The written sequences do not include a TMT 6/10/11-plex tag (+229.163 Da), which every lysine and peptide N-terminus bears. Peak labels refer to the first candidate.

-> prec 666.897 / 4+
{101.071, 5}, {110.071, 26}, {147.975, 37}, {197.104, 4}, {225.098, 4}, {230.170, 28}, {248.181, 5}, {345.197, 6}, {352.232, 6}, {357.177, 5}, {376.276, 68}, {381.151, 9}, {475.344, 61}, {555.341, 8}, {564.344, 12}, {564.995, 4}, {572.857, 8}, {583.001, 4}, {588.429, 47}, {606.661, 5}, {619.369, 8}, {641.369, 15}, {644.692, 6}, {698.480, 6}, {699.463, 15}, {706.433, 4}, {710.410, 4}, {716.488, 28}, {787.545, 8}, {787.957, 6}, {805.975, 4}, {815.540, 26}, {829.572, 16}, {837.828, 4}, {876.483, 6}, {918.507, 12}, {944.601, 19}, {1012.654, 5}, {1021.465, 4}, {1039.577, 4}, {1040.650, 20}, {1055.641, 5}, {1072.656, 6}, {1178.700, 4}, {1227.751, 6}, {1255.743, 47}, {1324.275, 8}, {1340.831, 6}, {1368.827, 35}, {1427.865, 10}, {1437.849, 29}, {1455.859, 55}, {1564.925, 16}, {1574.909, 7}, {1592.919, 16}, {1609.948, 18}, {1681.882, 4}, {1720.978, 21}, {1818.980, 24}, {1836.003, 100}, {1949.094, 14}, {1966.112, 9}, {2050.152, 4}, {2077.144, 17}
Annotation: {"b12": 1836.003, "y1": 376.276, "y2": 475.344, "b9": 1455.859, "b7": 1255.743, "y3": 588.429, "b8": 1368.827, "b9-H2O": 1437.849, "intact tag": 230.170, "y4": 716.488, "imm. H": 110.071, "b3": 815.540, "b12-NH3": 1818.980, "b11": 1720.978, "b5": 1040.650, "y6": 944.601, "b14": 2077.144, "y5": 829.572, "b10": 1592.919, "a10": 1564.925, "y4-NH3": 699.463, "b13": 1949.094, "b6(2+)": 564.344, "b12(2+)": 918.507, "a9": 1427.865, "HQD internal": 381.151, "a3": 787.545, "b6-H2O(2+)": 555.341, "b7-H2O(2+)": 619.369, "b10-H2O": 1574.909, "y7": 1072.656, "a8": 1340.831, "b1": 345.197, "a7": 1227.751, "b10-H2O(2+)": 787.957, "y4-H2O": 698.480, "a5": 1012.654, "y7-NH3": 1055.641, "QDL internal": 357.177, "imm. Q": 101.071, "SH-CO internal": 197.104, "SH internal": 225.098}
Top candidate: DKLPQSQLSHQDLQLVK, 99%
Elemental formula: C110[13C]12H205N28[15N]3O34
Explained intensity: 84%
Bonds covered: 14 of 16
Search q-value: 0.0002
Organism: Canis lupus
Neutral mass: 2663.559 Da

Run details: In terms of species, the sample is from Canis lupus familiaris. Recorded for this sample: strain: MDCK-II. The digest was prepared with trypsin. Acquisition instrument: Orbitrap Fusion Lumos.